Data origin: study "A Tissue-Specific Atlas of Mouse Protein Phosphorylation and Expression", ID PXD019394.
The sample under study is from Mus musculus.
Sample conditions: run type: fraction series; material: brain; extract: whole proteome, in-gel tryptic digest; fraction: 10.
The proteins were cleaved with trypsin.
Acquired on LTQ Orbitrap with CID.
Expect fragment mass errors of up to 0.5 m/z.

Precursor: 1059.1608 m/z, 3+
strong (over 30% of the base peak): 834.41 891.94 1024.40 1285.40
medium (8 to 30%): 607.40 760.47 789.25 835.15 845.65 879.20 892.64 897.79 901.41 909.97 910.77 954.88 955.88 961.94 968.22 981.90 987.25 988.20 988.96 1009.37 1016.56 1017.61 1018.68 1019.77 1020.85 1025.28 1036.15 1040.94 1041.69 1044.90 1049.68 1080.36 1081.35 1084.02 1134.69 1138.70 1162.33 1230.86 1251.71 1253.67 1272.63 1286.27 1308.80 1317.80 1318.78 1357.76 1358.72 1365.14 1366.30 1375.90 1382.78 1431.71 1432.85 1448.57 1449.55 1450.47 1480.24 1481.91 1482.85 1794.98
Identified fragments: 607.40 y(5), 1009.37 y(9), 1138.70 y(10), 1253.67 y(11), 1382.78 y(12), 760.47 y(13)²⁺, 789.25 y(14)²⁺, 845.65 y(15)²⁺, 909.97 y(16)²⁺, 1080.36 y(19)²⁺, 1162.33 y(20)²⁺, 1230.86 y(21)²⁺, 1317.80 y(22)²⁺, 1431.71 y(24)²⁺, 954.88 y(24)³⁺, 1016.56 b(8), 1357.76 b(11), 897.79 b(15)²⁺, 961.94 b(16)²⁺, 1084.02 b(18)²⁺, 1285.40 b(22)²⁺, 1019.77 b(17)²⁺ or y(26)-H2O³⁺, 1017.61 b(8) M+1, 1358.72 b(11) M+1
Call: TLVLDC[+71.0371]HYPEDEIGHEDEAESDIFSIK, probability 85%
Modified residues: propionamide on C6; Formula: C138H207N33O51S; Monoisotopic mass: 3174.4339 Da; Mass error: +8.4 ppm; Matched intensity: 35%; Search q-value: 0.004; Source protein: Complement component 1 Q subcomponent-binding protein, mitochondrial (C1qbp, O35658)